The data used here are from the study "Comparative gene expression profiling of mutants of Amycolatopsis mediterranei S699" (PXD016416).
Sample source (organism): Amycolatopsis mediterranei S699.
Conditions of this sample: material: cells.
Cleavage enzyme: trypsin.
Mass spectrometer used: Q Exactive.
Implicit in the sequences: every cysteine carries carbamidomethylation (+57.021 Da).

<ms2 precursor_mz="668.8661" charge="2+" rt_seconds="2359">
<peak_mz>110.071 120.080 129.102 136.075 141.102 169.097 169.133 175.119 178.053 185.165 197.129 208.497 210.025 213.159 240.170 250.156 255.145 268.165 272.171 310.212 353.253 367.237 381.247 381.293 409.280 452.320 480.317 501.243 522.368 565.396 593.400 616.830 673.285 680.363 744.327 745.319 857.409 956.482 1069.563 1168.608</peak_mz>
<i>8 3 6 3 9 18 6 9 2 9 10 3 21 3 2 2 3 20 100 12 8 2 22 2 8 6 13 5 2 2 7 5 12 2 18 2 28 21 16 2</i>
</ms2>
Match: APVLVLAGDNDPR (prob. 99%)
Mass error: +2.2 ppm | Share of listed intensity explained: 85% | Bond coverage: 9 of 12 | Protein match: Peptide hydrolase (RAM_45445, A0A9R0P799)
Assignments: 175.119 -> y1, 272.171 -> y2, 501.243 -> y4, 673.285 -> y6, 744.327 -> y7, 857.409 -> y8, 956.482 -> y9, 1069.563 -> y10, 169.097 -> b2, 268.165 -> b3, 381.247 -> b4, 480.317 -> b5, 593.400 -> b6, 255.145 -> y2-NH3, 250.156 -> b3-H2O, 141.102 -> a2, 240.170 -> a3, 353.253 -> a4, 452.320 -> a5, 169.133 -> internal PV-CO, 185.165 -> internal VL-CO, 197.129 -> internal PV, 213.159 -> internal VL, 310.212 -> internal PVL, 409.280 -> internal PVLV, 522.368 -> internal PVLVL